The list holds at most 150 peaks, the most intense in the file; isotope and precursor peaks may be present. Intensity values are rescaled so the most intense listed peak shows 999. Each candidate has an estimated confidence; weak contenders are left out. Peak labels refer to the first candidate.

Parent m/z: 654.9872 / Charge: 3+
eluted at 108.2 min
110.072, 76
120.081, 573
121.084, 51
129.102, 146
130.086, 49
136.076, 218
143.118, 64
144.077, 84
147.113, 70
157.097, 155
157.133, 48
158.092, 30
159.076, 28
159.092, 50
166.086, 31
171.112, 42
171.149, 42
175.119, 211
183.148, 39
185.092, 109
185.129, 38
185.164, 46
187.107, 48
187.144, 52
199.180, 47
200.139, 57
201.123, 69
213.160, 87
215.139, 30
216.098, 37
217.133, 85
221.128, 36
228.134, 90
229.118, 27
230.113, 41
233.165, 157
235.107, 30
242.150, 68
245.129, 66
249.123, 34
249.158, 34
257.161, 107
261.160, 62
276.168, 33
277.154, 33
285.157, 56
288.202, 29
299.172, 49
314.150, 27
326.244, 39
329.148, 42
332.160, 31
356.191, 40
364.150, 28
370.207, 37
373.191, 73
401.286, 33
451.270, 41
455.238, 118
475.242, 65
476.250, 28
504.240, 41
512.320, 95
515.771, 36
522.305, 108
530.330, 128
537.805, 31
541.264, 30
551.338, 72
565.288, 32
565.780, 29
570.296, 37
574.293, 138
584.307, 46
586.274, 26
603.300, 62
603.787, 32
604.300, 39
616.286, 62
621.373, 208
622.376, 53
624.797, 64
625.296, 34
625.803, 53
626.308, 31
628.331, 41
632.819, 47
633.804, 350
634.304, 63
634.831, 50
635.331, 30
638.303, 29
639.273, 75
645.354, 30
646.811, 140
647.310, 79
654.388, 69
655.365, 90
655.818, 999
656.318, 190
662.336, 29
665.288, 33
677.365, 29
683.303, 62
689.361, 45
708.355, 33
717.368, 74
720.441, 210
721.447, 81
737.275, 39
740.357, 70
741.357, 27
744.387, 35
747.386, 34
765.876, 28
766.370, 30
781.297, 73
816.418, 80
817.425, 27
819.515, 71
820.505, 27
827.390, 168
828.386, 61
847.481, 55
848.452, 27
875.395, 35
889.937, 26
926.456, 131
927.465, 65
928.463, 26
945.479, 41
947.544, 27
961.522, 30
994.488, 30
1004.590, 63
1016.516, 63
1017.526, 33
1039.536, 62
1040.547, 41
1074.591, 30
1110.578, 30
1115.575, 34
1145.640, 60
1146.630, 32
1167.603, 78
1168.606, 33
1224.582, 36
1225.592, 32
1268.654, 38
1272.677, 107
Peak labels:
- imm(F), 120.081
- y1, 175.119
- y7, 827.390
- a2, 157.097
- y8, 926.456
- b2, 185.092
- y11, 1167.603
- imm(H), 110.072
- y6, 740.357
- int GAI, 242.150
- y8+i, 927.465
- y4, 475.242
- y5, 603.300
- y9, 1039.536
- imm(F)+i, 121.084
- imm(W), 159.092
- y12^2, 634.831
- y11^2, 584.307
- y9+i, 1040.547
- int TGA, 230.113
- y5+i, 604.300
- y12, 1268.654
- y13^2, 708.355
- y11+i, 1168.606
- b3, 332.160
- y12^2+i, 635.331
- y1-NH3, 158.092
- y10, 1110.578
- y4+i, 476.250
- y14^2, 765.876
- int FTD, 364.150
- b3-H2O, 314.150
- y6+i, 741.357
- y5-NH3, 586.274
- y16^2, 889.937
- y8+2i, 928.463
What it could be:
#1 SPFTDFTGAIVSHQWGGR, very strong, 99%
Chemical formula: C89H127N25O26
Theoretical neutral mass: 1961.9384 Da
Error: +0.7 ppm
Protein match: Complex I-15 kDa (GEV33_004995, A0A8J6LM64)
Species: Tenebrio molitor
Residues the ladder does not order: S1-P2, W15-G17
Probably co-isolated: LALQHNLGLGGAVVVALYR, 3+, precursor 655.39. Ions: b2 185.129, y4 522.305, y5 621.373, y6 720.441, b8 847.481, y10 1004.590, b12 1145.640

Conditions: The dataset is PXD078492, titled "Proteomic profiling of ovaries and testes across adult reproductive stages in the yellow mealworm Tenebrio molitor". Organism of origin: Tenebrio molitor. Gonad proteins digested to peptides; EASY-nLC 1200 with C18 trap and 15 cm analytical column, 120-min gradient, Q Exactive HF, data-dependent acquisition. Recorded for this sample: material: ovary; time: 1 days post-eclosion. The proteins had been digested by trypsin. Acquisition details: instrument Q Exactive HF, fragmentation HCD.